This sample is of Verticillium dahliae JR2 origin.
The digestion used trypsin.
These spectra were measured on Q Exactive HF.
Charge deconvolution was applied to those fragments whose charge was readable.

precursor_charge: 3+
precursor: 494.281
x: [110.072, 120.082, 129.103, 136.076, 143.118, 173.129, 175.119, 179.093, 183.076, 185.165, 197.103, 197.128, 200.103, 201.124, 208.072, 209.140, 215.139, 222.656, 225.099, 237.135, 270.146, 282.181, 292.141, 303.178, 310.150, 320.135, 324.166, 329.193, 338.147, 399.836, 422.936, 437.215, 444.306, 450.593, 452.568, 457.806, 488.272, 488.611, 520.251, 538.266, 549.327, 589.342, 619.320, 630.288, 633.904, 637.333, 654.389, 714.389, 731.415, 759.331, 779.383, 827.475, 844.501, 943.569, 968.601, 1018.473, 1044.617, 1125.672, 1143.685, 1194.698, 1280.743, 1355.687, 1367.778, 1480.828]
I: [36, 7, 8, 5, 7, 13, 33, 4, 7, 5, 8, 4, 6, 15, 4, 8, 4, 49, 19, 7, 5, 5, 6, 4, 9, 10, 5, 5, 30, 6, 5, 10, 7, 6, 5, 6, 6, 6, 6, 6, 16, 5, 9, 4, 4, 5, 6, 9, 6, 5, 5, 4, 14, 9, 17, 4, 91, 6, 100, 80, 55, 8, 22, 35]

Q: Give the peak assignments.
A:
175.119  y1 +R
444.306  y3 +LR
222.656  y3++
731.415  y6 +ATD
844.501  y7 +I
943.569  y8 +V
1044.617  y9 +T
1143.685  y10 +V
1280.743  y11 +H
1367.778  y12 +S
338.147  b3 +[Acetyl]-ASH
437.215  b4 +V
538.266  b5 +T
637.333  b6 +V
714.389  y6-NH3
827.475  y7-NH3
1125.672  y10-H2O
183.076  b2-H2O
320.135  b3-H2O
520.251  b5-H2O
619.320  b6-H2O
310.150  a3
488.272  p-H2O+++
1480.828  p
173.129  int. VT-CO
197.103  int. SH-CO
201.124  int. VT
209.140  int. HV-CO
225.099  int. SH
237.135  int. HV
324.166  int. SHV
110.072  Imm-H

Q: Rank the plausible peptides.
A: [Acetyl]-ASHVTVIATDLRR
Est. probability: 99%
Other possibilities: none